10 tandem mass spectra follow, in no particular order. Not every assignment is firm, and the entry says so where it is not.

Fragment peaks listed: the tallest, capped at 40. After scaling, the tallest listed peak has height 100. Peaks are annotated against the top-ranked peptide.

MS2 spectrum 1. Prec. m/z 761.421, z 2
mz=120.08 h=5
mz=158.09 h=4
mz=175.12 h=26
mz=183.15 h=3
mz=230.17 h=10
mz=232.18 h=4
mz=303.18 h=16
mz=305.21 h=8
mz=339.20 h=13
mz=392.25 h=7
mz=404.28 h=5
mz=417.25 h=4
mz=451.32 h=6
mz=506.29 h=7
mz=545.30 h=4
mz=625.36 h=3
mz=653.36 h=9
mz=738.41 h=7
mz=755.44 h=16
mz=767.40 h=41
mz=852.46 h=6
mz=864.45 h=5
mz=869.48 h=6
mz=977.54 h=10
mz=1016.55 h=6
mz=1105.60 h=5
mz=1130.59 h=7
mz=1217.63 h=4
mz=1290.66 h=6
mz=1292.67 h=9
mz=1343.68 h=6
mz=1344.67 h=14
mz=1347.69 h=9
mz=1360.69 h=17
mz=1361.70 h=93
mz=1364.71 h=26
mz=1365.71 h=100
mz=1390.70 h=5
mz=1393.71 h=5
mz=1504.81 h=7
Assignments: Imm-F (120.08), y1-NH3 (158.09), y1 (175.12), cleaved tag (305.21), internal PLQ (339.20), b1 (392.25), y3 (417.25), b2 (506.29), y4 (545.30), a3 (625.36), b3 (653.36), y6-NH3 (738.41), y6 (755.44), b4 (767.40), y7-NH3 (852.46), b5 (864.45), y7 (869.48), b6 (977.54), y8 (1016.55), b7 (1105.60), y9 (1130.59)
Proposed sequence: (tmtpro)-SNFNPLQIER
Probability correct: 99%
PTMs: a TMTpro tag on the N-terminus
Elemental formula: C61[13C]7H109N17[15N]2O20
Observed mass: 1520.827 Da
Termini: one end was not made by the enzyme
Stretches of unproven order: I8-E9

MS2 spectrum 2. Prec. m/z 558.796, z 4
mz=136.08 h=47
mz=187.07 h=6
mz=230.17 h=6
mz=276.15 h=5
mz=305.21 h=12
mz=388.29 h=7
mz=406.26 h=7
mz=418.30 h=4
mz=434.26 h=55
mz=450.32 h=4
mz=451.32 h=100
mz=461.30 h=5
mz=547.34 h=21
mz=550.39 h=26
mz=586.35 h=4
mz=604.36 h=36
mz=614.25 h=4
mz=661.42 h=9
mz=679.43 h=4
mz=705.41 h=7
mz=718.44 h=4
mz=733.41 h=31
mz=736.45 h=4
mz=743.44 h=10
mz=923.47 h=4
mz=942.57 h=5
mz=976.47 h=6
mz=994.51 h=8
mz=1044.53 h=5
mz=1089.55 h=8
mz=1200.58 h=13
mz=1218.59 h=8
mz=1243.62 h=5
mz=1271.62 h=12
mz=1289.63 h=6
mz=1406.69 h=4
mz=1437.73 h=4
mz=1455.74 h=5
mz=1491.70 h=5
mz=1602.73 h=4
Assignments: Imm-Y (136.08), cleaved tag (305.21), a1 (406.26), b1 (434.26), y1 (451.32), b2 (547.34), y2 (550.39), b3-H2O (586.35), b3 (604.36), y3-H2O (661.42), y3 (679.43), b8-H2O (1200.58), b8 (1218.59), b9-H2O (1271.62), b9 (1289.63)
Proposed sequence: (tmtpro)-ELGEYGLQAYTEVK(tmtpro) plus an aluminium ion in place of three protons (+23.958 Da), site not determined
Probability correct: 90%
Observed mass: 2231.155 Da

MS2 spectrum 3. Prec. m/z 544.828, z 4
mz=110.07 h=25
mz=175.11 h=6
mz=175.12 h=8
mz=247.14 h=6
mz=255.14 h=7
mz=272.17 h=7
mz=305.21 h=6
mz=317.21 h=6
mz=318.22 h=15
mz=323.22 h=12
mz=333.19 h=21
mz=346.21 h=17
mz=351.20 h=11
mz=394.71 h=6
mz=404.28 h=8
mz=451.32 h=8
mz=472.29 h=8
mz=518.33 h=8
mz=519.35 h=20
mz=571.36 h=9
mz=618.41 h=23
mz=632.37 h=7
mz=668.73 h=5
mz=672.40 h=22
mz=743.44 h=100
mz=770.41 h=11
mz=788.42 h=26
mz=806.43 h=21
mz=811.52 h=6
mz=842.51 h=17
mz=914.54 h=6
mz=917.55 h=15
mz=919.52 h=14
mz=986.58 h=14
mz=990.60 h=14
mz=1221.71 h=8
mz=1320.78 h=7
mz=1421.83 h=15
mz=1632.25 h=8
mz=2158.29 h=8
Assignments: y1 (175.12), y2-NH3 (255.14), y2 (272.17), cleaved tag (305.21), y4 (472.29), y5 (571.36), y6 (672.40), y7 (743.44), y8 (842.51)
Proposed sequence: (tmtpro)-LSSPATLNSRVATVSLPR isolated at M+3
Probability correct: 90%
PTMs: a TMTpro tag on the N-terminus
Elemental formula: C88[13C]7H166N26[15N]2O29
Observed mass: 2175.283 Da (M+3 peak)
Stretches of unproven order: L1-R10, S15-L16

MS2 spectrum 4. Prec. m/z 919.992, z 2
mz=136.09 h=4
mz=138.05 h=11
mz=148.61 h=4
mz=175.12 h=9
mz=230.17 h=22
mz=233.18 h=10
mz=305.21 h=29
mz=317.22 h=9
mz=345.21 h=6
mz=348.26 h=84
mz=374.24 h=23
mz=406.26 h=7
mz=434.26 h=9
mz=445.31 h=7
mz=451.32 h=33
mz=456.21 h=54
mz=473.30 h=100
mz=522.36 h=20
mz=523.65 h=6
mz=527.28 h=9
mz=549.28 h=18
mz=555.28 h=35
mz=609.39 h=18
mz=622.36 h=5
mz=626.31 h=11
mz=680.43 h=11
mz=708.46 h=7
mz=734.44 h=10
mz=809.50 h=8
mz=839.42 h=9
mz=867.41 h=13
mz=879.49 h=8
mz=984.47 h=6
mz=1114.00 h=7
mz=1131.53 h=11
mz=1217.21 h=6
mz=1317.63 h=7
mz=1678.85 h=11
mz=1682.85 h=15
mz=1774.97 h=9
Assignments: cleaved tag (305.21), a1 (406.26), b1 (434.26), y1 (451.32), y2 (522.36), b2 (549.28), y3 (609.39), y4 (708.46), y5 (809.50), a5 (839.42), b5 (867.41), b7 (1131.53), b9 (1317.63)
Proposed sequence: (tmtpro)-EDAGW(kyn)YTVSAK(tmtpro)
Probability correct: 85%
PTMs: a TMTpro tag on the N-terminus, oxidation to kynurenine on W5 and a TMTpro tag on K11
Elemental formula: C70[13C]14H129N15[15N]4O26
Observed mass: 1837.969 Da
Stretches of unproven order: A3-W5

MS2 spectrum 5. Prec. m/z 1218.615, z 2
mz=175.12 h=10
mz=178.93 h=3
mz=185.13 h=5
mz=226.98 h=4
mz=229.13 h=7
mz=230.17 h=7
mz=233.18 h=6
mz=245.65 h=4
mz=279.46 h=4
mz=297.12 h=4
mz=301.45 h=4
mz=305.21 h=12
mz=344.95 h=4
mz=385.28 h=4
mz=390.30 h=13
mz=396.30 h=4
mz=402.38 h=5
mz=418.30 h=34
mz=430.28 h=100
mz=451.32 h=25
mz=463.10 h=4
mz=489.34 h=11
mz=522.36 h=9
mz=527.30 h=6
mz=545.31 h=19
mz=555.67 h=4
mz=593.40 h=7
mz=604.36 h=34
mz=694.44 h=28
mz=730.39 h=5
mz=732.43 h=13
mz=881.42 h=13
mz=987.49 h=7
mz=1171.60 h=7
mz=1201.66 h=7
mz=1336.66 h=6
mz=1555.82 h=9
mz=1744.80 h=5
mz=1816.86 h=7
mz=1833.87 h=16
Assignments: y1 (175.12), internal LA (185.13), y2-NH3 (229.13), cleaved tag (305.21), a1 (390.30), b1 (418.30), y4 (430.28), b2 (489.34), y5 (545.31), b3 (604.36), y7 (730.39), b4 (732.43), b5 (881.42), y9 (987.49), y11 (1171.60), b10 (1336.66), y15 (1555.82)
Proposed sequence: [+304.2071]-IADQC[+45.9877]PSSLAIQENAN[+0.9840]ALAR
Probability correct: 90%
Observed mass: 2435.215 Da

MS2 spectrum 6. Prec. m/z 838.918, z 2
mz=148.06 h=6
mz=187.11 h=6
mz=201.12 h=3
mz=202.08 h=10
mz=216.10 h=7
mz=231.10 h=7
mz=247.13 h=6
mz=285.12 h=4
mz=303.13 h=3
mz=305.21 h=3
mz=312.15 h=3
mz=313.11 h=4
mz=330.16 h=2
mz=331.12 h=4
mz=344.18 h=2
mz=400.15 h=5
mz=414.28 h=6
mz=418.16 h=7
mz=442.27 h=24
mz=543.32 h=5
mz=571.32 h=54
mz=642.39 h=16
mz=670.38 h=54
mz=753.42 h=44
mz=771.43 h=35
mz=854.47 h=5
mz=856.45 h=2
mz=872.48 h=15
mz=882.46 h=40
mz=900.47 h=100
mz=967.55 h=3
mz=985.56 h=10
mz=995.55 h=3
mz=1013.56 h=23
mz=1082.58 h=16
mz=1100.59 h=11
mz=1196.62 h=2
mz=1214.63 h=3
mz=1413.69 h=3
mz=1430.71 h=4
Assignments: y1 (148.06), internal VT (201.12), internal SN (202.08), internal NT (216.10), internal TE (231.10), y2 (247.13), internal SNT-H2O (285.12), internal SNT (303.13), cleaved tag (305.21), internal EVT-H2O (312.15), internal NTD-H2O (313.11), internal EVT (330.16), internal NTD (331.12), internal TEI (344.18), a1 (414.28), internal SNTD (418.16), b1 (442.27), a2 (543.32), b2 (571.32), a3 (642.39), b3 (670.38), b4-H2O (753.42), b4 (771.43), a5 (872.48), b5-H2O (882.46), b5 (900.47), a6 (985.56), b6-H2O (995.55), b6 (1013.56), b7-H2O (1082.58), b7 (1100.59), b8-H2O (1196.62), b8 (1214.63), b10-NH3 (1413.69), b10 (1430.71)
Proposed sequence: (tmtpro)-HEVTEISNTDVE
Probability correct: 99%
PTMs: a TMTpro tag on the N-terminus
Elemental formula: C64[13C]7H114N16[15N]2O28
Observed mass: 1675.821 Da
Termini: one end was not made by the enzyme
Stretches of unproven order: T9-D10

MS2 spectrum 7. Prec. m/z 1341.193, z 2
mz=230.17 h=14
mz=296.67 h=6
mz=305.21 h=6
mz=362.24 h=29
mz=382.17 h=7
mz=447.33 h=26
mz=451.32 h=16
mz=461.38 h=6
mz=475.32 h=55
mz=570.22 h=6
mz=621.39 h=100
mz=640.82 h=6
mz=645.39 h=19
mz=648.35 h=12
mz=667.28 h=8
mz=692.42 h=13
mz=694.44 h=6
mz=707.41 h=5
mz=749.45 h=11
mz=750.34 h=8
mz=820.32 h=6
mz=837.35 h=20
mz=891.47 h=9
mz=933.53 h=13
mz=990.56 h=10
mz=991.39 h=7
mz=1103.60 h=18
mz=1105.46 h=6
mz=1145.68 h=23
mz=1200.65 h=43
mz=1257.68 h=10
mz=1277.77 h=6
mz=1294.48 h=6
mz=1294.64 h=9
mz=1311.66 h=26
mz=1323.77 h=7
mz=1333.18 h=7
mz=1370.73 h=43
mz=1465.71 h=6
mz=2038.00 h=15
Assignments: cleaved tag (305.21), b1 (362.24), internal PP(ox)GN (382.17), a2 (447.33), y1 (451.32), b2 (475.32), internal P(ox)GNNGN (570.22), y3 (621.39), b4 (645.39), y4 (692.42), y5 (749.45), y7 (933.53), y8 (990.56), y9 (1103.60), y10 (1200.65), y11 (1257.68), b11-NH3 (1294.64), b11 (1311.66), y12 (1370.73)
Proposed sequence: (tmtpro)-GLP(ox)GPP(ox)GNNGNP(ox)GPP(ox)GPSGAP(ox)GK(tmtpro)
Probability correct: 70%
Observed mass: 2680.371 Da

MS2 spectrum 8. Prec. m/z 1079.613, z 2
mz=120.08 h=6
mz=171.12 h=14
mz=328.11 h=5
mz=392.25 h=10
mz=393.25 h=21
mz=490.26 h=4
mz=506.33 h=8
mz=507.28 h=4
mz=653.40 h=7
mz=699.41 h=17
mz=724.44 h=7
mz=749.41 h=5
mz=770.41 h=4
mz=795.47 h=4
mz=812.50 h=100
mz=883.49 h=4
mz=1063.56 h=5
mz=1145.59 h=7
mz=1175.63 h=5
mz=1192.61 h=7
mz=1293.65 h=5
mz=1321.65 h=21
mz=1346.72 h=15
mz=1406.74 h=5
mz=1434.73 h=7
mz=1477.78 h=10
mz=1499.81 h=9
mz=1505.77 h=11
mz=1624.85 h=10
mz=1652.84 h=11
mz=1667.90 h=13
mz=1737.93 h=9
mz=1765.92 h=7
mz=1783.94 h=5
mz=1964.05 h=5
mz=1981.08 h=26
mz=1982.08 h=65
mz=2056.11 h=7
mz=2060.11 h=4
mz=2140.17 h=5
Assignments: none made
Proposed sequence: unassigned
Observed mass: 2157.211 Da

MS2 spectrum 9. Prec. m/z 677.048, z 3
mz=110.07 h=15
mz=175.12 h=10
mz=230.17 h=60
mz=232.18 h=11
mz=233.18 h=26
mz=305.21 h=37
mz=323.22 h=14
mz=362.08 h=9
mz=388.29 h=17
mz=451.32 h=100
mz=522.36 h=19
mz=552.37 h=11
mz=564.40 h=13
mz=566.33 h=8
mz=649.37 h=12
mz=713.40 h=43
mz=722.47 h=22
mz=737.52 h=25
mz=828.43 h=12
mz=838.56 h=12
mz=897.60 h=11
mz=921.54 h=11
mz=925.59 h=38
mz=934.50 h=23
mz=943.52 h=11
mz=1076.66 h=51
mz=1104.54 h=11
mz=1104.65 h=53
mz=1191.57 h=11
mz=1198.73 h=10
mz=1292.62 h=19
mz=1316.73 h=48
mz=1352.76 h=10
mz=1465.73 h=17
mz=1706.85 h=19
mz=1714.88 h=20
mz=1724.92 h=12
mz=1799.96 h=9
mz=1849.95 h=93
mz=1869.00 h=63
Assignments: none made
Proposed sequence: none found
Observed mass: 2028.122 Da

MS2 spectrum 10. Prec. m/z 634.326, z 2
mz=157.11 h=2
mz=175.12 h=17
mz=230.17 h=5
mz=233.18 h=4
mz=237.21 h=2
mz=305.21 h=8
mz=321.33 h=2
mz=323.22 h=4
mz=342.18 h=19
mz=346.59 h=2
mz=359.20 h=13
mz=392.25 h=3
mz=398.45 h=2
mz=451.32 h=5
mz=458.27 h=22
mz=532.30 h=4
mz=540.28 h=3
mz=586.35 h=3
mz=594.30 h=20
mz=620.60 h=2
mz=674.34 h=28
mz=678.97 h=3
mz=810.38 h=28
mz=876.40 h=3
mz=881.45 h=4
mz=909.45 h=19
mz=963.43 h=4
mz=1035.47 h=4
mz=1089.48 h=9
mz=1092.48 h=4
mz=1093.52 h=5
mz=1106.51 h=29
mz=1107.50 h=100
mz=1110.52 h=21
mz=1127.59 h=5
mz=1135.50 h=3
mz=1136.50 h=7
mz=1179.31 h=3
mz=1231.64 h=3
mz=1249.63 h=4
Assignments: y1-H2O (157.11), y1 (175.12), cleaved tag (305.21), y3-NH3 (342.18), y3 (359.20), b1 (392.25), y4 (458.27), b3 (594.30), y6 (674.34), b5 (810.38), y8 (876.40), a6 (881.45), b6 (909.45), b8 (1093.52)
Proposed sequence: (tmtpro)-SSDSEVPSR
Probability correct: 98%
PTMs: a TMTpro tag on the N-terminus
Elemental formula: C45[13C]7H87N13[15N]2O21
Observed mass: 1266.637 Da
Termini: one end was not made by the enzyme
Stretches of unproven order: S2-D3, S4-E5, P7-S8

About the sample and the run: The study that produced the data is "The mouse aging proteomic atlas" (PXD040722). The sample derives from Mus musculus. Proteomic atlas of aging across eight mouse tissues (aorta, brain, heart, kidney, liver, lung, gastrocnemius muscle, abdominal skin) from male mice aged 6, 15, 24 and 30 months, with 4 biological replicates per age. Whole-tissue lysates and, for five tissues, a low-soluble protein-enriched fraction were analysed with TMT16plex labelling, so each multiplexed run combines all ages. The proteins were cleaved with trypsin. Which instrument? Orbitrap Fusion Lumos.